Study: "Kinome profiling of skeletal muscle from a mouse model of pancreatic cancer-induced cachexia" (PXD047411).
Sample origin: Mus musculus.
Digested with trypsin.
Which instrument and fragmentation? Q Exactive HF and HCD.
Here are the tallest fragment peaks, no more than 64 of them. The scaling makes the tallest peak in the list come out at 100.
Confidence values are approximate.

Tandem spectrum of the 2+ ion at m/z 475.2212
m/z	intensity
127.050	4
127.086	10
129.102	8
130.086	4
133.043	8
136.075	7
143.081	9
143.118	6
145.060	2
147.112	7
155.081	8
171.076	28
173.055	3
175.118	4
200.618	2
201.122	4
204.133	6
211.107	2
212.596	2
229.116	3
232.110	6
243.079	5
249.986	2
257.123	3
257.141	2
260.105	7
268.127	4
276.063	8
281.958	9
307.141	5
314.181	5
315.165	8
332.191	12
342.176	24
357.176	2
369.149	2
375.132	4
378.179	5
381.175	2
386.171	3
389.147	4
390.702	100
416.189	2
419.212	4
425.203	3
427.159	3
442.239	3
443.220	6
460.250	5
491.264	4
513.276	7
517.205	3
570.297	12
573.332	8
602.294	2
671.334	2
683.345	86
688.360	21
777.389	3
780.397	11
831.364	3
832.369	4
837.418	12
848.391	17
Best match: GDGTQLAC[+57.0215]K
Probability: 0.90
Alternative assignments: none in contention
Modified residues: carbamidomethylation on C8
Elemental formula: C37H64N12O15S
Theoretical neutral mass: 948.4335 Da
Precursor mass error: -5.9 ppm
Share of listed intensity explained: 9%
Protein match: Titin (Ttn, A2ASS6)
Position in protein: 5202-5210
Stretches of unproven order: G1-D2, G3-Q5
What each peak is: 129.102: y1-H2O | 133.043: imm(C(cam)) | 147.112: y1 | 307.141: y2 | 378.179: y3 | 130.086: y1-NH3 | 491.264: y4 | 777.389: y7 | 173.055: b2 | 602.294: y5-NH3 | 145.060: a2